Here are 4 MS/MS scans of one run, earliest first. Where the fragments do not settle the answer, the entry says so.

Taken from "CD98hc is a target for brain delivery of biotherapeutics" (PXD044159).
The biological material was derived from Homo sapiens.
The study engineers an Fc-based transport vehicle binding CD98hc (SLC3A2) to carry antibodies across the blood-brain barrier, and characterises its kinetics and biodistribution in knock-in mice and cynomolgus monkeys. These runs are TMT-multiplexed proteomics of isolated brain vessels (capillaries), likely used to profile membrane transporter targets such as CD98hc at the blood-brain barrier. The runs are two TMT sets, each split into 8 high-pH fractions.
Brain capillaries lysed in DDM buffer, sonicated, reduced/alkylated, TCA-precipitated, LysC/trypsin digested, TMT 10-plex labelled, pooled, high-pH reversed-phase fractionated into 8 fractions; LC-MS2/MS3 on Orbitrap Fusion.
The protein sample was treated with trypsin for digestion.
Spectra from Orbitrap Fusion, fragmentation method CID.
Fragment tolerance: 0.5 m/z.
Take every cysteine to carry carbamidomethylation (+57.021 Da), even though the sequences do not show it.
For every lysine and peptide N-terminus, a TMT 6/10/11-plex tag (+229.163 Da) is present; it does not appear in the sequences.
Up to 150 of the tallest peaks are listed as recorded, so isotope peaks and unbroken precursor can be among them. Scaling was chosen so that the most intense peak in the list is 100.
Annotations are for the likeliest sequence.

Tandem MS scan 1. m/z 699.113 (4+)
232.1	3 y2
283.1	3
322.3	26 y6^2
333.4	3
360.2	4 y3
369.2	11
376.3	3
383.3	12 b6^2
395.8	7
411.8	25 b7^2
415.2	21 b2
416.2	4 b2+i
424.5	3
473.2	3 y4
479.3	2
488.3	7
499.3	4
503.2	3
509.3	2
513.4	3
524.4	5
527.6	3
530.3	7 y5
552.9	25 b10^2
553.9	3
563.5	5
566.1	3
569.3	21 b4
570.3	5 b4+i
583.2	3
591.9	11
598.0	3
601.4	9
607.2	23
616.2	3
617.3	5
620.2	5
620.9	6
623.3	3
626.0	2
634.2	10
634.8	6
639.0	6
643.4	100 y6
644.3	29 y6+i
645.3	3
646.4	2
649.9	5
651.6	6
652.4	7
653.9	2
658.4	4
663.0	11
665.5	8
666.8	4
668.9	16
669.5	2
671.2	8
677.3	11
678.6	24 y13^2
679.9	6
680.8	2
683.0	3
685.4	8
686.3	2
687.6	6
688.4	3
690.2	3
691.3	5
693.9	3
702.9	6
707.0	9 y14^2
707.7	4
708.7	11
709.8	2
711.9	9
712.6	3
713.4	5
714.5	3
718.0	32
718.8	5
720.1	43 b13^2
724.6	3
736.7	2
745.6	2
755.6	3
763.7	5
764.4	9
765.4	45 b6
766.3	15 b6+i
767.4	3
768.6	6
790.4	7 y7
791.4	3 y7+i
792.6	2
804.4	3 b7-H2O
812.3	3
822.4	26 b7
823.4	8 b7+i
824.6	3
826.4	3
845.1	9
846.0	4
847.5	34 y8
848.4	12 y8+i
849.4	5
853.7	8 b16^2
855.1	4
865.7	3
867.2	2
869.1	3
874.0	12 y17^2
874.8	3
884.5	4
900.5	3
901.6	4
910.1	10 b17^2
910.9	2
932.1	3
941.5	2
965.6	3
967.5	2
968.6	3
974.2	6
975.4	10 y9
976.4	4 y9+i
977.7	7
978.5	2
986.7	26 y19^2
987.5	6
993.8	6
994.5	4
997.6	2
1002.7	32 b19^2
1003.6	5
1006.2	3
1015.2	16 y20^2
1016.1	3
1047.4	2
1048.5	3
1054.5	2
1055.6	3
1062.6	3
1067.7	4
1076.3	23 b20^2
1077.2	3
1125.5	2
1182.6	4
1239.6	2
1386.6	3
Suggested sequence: GQPGPVGPQGYNGPP[+15.9949]GLQGFP[+15.9949]GLQGR
How sure: 70%
Precursor neutral mass: 2792.423 Da

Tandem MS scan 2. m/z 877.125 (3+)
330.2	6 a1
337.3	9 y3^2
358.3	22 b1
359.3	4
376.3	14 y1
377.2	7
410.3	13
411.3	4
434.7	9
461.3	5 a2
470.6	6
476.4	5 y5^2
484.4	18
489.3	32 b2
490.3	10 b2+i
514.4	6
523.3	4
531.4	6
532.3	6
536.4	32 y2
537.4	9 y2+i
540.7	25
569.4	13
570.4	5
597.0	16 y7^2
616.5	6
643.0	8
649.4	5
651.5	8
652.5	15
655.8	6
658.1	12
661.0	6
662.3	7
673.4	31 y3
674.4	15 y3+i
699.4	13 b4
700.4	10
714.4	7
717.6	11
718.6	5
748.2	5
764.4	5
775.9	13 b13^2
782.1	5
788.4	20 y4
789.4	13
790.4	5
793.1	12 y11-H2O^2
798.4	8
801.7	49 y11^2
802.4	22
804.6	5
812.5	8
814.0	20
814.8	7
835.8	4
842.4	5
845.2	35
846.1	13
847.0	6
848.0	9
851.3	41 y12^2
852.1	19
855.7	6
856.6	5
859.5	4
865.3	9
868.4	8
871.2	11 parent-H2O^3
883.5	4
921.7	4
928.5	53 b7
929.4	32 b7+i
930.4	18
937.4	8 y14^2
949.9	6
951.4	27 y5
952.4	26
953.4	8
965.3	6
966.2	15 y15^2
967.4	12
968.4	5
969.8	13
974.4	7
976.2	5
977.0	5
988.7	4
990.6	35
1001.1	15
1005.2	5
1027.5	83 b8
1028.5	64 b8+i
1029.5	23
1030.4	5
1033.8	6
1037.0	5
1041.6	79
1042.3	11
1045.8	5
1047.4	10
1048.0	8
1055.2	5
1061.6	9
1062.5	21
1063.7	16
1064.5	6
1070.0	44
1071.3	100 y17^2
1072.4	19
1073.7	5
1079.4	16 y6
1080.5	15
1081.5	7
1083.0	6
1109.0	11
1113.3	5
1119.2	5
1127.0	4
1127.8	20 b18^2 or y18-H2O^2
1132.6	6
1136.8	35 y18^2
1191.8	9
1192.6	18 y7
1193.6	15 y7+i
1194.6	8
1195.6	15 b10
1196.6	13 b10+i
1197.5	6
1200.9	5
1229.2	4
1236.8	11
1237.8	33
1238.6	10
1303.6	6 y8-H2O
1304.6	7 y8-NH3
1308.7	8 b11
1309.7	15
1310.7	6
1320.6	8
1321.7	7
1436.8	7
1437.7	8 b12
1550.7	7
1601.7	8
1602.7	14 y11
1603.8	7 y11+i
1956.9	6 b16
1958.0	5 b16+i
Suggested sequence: QMPIGGDVPALQ[+0.9840]LQYDHCK
How sure: 85%
Could also be: QMPIGGDVPALQLQ[+0.9840]YDHCK, probability 5%
The doubt is over which residue is modified.
Modifications: deamidation on Q12
Theoretical neutral mass: 2628.3446 Da
Matched intensity: 46%
Cleavages seen: 15 of 18
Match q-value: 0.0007
Precursor neutral mass: 2628.353 Da

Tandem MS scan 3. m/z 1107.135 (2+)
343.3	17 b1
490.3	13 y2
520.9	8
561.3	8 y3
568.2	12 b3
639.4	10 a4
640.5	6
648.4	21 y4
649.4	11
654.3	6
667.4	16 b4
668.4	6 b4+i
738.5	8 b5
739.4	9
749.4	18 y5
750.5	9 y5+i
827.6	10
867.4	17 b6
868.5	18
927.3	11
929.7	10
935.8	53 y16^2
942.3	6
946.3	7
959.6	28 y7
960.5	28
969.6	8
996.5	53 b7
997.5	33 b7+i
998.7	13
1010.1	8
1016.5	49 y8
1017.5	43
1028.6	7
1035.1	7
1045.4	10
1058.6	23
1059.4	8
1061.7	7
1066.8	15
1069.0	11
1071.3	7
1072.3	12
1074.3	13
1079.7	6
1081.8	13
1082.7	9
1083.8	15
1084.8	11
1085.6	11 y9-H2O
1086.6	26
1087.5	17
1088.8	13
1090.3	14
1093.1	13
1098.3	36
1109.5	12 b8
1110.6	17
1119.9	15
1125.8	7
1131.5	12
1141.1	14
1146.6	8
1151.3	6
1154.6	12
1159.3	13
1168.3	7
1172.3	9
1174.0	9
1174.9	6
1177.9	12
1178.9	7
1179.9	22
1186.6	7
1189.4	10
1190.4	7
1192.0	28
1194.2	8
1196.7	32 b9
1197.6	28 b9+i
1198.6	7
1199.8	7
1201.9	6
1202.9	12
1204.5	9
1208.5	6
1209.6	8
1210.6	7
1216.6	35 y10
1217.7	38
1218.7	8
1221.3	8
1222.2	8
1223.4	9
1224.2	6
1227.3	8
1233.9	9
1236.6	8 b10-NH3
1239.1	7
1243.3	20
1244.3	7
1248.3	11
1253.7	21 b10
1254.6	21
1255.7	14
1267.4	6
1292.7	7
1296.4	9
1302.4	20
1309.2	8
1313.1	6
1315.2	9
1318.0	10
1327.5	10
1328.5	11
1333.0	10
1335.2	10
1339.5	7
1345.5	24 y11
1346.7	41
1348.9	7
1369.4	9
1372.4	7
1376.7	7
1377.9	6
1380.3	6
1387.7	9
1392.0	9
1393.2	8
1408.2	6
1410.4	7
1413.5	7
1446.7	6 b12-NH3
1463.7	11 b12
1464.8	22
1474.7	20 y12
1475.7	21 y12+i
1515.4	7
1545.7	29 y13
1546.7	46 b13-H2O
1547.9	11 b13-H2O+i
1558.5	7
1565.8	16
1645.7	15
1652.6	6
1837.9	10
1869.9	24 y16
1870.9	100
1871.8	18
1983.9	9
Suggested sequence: LPQVAEEISGPLTSANK selected as M+1
How sure: 65%
Precursor neutral mass: 2212.255 Da (M+1 peak)

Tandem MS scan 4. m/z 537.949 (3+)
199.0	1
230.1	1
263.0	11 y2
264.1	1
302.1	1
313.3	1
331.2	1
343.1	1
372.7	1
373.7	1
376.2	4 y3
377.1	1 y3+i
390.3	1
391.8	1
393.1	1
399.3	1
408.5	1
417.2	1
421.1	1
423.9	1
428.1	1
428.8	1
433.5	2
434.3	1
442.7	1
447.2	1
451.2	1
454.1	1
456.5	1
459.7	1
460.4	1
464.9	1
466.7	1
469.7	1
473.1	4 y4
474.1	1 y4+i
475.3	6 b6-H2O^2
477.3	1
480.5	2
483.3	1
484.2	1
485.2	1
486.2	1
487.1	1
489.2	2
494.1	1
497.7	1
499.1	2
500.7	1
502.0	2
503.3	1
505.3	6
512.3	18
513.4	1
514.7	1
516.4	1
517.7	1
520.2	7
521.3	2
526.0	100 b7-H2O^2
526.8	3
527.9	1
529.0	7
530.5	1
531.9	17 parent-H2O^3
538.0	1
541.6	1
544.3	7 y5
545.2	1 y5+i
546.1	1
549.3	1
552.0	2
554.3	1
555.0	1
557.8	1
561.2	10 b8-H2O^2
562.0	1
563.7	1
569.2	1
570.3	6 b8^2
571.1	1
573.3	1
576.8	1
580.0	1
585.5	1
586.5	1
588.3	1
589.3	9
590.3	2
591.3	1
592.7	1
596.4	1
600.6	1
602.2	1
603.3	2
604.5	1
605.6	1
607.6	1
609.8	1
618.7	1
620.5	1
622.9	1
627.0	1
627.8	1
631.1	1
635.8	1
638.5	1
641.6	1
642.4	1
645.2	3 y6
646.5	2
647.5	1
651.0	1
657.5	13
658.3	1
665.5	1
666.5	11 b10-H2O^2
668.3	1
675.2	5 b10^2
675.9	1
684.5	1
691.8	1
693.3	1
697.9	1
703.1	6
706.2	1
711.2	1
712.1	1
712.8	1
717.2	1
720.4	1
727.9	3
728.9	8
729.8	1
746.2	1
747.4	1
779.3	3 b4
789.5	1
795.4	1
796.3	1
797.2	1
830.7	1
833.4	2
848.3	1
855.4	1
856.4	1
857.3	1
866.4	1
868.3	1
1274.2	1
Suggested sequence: SYWLSTTAPLPM[+15.9949]
How sure: 75%
Could also be: SYWLSTTAPIPM[+15.9949], probability 15%; SYWLSTTAPIP[+15.9949]M, probability 10%
Precursor neutral mass: 1610.825 Da